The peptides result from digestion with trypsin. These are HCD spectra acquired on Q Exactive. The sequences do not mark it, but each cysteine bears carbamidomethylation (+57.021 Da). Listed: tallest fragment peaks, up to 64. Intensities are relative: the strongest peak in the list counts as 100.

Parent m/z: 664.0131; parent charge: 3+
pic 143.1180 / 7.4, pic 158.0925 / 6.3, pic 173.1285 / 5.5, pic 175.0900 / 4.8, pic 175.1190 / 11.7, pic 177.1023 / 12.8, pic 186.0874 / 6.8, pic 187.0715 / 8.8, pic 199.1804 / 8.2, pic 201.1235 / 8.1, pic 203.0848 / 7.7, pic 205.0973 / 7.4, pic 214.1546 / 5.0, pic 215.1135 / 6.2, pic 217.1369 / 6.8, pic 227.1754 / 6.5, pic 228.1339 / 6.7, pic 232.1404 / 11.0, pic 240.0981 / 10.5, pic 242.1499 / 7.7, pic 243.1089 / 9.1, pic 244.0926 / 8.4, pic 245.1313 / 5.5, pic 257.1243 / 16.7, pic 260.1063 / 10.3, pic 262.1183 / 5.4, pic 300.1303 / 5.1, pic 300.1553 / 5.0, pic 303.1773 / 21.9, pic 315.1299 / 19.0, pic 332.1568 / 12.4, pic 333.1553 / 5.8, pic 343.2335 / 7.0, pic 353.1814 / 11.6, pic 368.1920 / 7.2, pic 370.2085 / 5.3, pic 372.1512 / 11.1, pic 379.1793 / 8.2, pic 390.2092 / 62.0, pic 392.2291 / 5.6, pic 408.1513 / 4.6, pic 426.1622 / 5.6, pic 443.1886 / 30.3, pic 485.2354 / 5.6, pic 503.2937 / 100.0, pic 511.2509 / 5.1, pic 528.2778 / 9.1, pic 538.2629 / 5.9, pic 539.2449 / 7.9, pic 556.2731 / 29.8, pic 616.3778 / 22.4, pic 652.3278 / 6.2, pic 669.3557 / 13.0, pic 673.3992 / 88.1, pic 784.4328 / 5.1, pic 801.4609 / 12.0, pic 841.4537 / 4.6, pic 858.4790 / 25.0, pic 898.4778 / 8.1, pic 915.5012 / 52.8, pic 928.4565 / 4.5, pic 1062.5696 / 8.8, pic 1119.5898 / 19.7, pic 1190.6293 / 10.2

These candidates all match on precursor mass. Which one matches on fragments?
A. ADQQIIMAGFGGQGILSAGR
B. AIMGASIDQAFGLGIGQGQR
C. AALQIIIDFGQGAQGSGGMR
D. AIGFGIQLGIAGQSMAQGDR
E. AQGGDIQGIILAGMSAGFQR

Final answer: A, ADQQIIMAGFGGQGILSAGR.

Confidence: 0.99
Ions assigned: 175.1190: y1 | 232.1404: y2 | 303.1773: y3 | 390.2092: y4 | 503.2937: y5 | 616.3778: y6 | 673.3992: y7 | 801.4609: y8 | 858.4790: y9 | 915.5012: y10 | 1062.5696: y11 | 1119.5898: y12 | 1190.6293: y13 | 187.0715: b2 | 315.1299: b3 | 443.1886: b4 | 556.2731: b5 | 669.3557: b6 | 928.4565: b9 | 158.0925: y1-17 | 215.1135: y2-17 | 784.4328: y8-17 | 392.2291: y8-18^2 | 841.4537: y9-17 | 898.4778: y10-17 | 426.1622: b4-17 | 538.2629: b5-18 | 539.2449: b5-17 | 652.3278: b6-17 | 528.2778: a5 | 173.1285: internal LS-28 | 175.0900: internal MA-28 | 177.1023: internal GF-28 | 186.0874: internal GQ | 199.1804: internal II-28 | 201.1235: internal LS | 203.0848: internal MA | 205.0973: internal GF | 214.1546: internal QI-28 | 217.1369: internal IM-28 | 227.1754: internal II | 242.1499: internal QI | 243.1089: internal GGQ | 244.0926: internal DQ | 245.1313: internal IM | 257.1243: internal QQ | 260.1063: internal MAG | 262.1183: internal GFG | 300.1303: internal GGQG | 333.1553: internal AGFG | 370.2085: internal QQI | 372.1512: internal DQQ | 485.2354: internal DQQI